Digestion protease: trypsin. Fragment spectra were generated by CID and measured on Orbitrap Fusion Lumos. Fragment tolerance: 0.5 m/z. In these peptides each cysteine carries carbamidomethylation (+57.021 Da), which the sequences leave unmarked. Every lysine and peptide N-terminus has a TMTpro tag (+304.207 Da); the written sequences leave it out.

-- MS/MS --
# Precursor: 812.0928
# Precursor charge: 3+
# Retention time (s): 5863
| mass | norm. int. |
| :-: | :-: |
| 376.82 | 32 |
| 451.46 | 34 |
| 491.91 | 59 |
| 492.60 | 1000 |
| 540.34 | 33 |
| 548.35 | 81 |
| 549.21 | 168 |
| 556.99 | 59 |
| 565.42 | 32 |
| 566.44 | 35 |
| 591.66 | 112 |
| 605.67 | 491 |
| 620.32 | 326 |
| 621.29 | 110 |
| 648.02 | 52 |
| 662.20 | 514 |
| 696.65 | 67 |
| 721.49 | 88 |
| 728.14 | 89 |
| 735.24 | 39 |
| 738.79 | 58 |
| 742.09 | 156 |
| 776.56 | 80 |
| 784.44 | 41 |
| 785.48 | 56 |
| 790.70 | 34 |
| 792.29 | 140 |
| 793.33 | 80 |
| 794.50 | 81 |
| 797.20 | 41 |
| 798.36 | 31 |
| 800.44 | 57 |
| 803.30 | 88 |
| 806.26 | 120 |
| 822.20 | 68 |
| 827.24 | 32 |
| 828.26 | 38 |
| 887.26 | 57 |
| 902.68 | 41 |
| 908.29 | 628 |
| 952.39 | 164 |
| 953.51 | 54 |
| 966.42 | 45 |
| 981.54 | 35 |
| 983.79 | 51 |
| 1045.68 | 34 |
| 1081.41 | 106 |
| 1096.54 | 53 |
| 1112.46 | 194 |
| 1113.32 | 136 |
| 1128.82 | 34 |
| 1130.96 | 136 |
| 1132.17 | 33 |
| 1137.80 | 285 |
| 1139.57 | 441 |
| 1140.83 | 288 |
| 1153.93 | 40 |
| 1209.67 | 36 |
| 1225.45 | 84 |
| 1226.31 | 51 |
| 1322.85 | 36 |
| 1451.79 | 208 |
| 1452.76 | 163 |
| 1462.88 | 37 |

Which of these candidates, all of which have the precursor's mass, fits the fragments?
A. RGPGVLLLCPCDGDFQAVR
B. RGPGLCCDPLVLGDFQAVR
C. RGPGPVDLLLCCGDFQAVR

Answer: C
Matched fragment ions of the b and y series: 9 for A, 10 for B and 23 for C.

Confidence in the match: firm
Ion assignments: 492.60 b7++; 908.29 b14++; 662.20 b10++; 605.67 b9++; 620.32 y5; 1451.79 y12; 1112.46 y9; 549.21 b8++; 952.39 y8; 1452.76 y12 M+1; 742.09 b11++; 792.29 y7; 1113.32 y9 M+1; 1130.96 b18++; 806.26 prec-H2O+++; 621.29 y5 M+1; 1081.41 b17++; 1225.45 y10; 793.33 y7 M+1; 556.99 y9++; 953.51 y8 M+1; 1096.54 b8; 1226.31 y10 M+1; 966.42 b7-NH3; 735.24 y6; 1322.85 b10; 1209.67 b9; 981.54 b15++; 1045.68 b16++